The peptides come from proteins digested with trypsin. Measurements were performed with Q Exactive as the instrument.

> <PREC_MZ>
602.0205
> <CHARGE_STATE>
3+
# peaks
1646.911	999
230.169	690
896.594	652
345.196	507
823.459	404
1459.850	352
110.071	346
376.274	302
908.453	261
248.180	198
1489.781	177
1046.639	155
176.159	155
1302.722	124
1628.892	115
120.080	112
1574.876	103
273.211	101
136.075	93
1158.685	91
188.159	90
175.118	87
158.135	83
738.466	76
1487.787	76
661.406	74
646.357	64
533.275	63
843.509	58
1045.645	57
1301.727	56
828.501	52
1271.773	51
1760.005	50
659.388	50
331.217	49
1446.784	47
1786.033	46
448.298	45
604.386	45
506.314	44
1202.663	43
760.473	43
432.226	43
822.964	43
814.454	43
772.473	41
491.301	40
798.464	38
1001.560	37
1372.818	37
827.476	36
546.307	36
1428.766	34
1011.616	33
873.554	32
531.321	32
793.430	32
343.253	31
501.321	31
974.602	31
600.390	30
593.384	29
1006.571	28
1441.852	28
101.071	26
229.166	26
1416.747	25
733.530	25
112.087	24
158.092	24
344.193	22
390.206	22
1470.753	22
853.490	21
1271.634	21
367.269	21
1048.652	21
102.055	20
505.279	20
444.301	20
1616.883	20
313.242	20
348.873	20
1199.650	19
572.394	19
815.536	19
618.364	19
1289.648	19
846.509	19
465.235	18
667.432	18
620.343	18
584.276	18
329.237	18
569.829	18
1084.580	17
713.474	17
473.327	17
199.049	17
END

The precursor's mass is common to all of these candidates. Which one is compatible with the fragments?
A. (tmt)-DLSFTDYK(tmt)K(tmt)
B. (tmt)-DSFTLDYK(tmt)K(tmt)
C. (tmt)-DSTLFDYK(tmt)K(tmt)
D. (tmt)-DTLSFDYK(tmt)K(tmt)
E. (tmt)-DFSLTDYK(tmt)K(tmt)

Chosen: C ((tmt)-DSTLFDYK(tmt)K(tmt)). Ion matches (b and y): 11 for A, 13 for B, 17 for C, 13 for D and 11 for E.

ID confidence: confident, 99%
Peaks accounted for: [(230.169, "intact tag"), (896.594, "y(3)"), (345.196, "b(1)"), (1459.850, "y(8)"), (376.274, "y(1)"), (908.453, "b(6)"), (120.080, "F immonium"), (136.075, "Y immonium"), (1158.685, "y(5)"), (646.357, "b(4)"), (533.275, "b(3)"), (1271.773, "y(6)"), (506.314, "y(4)++"), (432.226, "b(2)"), (1372.818, "y(7)"), (1428.766, "b(8)"), (1011.616, "y(4)"), (793.430, "b(5)"), (733.530, "y(2)"), (367.269, "y(2)++"), (505.279, "a(3)"), (618.364, "a(4)")]